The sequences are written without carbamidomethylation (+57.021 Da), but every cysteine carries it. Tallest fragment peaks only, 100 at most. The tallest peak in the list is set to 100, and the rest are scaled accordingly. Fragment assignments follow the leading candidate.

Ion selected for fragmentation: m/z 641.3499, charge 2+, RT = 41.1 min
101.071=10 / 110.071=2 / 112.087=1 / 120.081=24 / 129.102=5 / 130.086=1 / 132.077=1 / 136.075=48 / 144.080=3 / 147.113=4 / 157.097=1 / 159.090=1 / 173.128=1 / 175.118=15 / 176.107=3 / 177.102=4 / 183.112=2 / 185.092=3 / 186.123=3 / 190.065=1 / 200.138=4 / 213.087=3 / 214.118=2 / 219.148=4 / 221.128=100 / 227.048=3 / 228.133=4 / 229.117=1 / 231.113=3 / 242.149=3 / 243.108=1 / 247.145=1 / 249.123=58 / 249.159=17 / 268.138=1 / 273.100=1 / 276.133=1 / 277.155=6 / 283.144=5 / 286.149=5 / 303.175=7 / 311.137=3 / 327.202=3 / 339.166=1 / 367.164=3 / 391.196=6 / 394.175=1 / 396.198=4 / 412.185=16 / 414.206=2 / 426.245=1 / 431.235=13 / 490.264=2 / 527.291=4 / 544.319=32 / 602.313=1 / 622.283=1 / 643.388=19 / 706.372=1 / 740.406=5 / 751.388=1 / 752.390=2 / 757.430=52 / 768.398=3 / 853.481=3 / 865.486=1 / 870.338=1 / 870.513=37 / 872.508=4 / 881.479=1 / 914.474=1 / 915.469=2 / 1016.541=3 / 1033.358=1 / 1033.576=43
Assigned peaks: {"175.118": "y1 +R", "303.175": "y2 +Q", "431.235": "y3 +Q", "544.319": "y4 +L", "643.388": "y5 +V", "757.430": "y6 +N", "870.513": "y7 +L", "1033.576": "y8 +Y", "249.123": "b2 +TF", "412.185": "b3 +Y", "286.149": "y2-NH3", "414.206": "y3-NH3", "527.291": "y4-NH3", "740.406": "y6-NH3", "853.481": "y7-NH3", "1016.541": "y8-NH3", "231.113": "b2-H2O", "394.175": "b3-H2O", "622.283": "b5-NH3", "221.128": "a2", "186.123": "internal-NV-CO", "200.138": "internal-LN-CO", "214.118": "internal-NV", "228.133": "internal-LN", "242.149": "internal-LQ", "249.159": "internal-YL-CO", "277.155": "internal-YL", "283.144": "internal-FY-CO", "311.137": "internal-FY", "327.202": "internal-LNV", "391.196": "internal-YLN", "490.264": "internal-YLNV", "101.071": "imm(Q)", "112.087": "imm(R-NH3)", "120.081": "imm(F)", "136.075": "imm(Y)"}
Suggested sequence: TFYLNVLQQR - 0.99
Precursor mass error: -1.9 ppm
Backbone bonds with an ion: 8 of 9
Source protein: Coatomer subunit gamma-2 (COPG2, Q9UBF2)
Protein positions: 529-538
Protein's organism: Homo sapiens
Stretches of unproven order: T1-F2

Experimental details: The material is from Homo sapiens. The sample: run type: fraction series; strain: HCCLM3; material: cells; health: hepatocellular carcinoma; method: Q Exactive, data-dependent LC-MS/MS. The spectra were recorded with HCD fragmentation.